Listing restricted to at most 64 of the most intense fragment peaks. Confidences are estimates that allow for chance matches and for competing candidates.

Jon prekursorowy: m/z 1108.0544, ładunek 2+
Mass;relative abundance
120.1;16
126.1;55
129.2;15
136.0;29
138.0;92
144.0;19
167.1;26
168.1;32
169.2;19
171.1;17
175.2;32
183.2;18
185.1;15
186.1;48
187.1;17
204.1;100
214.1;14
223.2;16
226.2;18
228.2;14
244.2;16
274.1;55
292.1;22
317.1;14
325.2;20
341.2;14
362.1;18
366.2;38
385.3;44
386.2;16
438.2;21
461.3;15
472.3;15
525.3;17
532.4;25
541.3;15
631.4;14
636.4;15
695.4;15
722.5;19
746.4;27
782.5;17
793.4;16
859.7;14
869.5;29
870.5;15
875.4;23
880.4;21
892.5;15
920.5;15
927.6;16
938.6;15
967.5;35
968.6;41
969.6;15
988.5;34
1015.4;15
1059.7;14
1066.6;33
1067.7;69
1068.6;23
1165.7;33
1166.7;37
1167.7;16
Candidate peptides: not identified

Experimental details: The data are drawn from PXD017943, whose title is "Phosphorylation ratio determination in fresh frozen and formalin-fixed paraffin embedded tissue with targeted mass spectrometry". This one is from Homo sapiens. The mass spectrometer used for acquisition was Orbitrap Fusion Lumos. The fragment scans are low resolution (about ±0.5 m/z).